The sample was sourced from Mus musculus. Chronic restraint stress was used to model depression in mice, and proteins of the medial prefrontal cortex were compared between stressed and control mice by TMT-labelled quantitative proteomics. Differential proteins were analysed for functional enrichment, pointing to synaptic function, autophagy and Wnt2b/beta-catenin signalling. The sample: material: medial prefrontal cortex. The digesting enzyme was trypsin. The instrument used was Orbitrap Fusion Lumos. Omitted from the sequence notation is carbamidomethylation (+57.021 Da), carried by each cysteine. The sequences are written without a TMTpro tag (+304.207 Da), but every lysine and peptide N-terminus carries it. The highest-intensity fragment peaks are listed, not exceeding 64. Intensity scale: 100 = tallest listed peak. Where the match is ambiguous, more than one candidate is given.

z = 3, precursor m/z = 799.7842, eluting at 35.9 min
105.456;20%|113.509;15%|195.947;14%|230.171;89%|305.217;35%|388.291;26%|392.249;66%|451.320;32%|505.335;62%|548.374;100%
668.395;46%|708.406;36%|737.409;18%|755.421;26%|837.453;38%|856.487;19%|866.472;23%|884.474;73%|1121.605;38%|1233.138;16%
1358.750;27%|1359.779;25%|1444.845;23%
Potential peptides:
1. SLYSEPFKECPK - 99%
Molecular formula: C91[13C]21H176N18[15N]6O30S
Calculated mass: 2396.3232 Da
Matched intensity: 66%
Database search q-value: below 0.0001
From protein: Microtubule-associated protein 6 (Map6, Q7TSJ2)
Organism: Mus musculus
Order not shown by the fragments: P6-K8
Ion assignments:
105.456;20% "unknown"|113.509;15% "unknown"|195.947;14% "unknown"|230.171;89% "unknown"|305.217;35% "intact tag"|388.291;26% "unknown"|392.249;66% "b1"|451.320;32% "y1"|505.335;62% "b2"|548.374;100% "y2"
668.395;46% "b3"|708.406;36% "y3"|737.409;18% "b4-H2O"|755.421;26% "b4"|837.453;38% "y4"|856.487;19% "y9-H2O++"|866.472;23% "b5-H2O"|884.474;73% "b5"|1121.605;38% "unknown"|1233.138;16% "unknown"
1358.750;27% "unknown"|1359.779;25% "unknown"|1444.845;23% "unknown"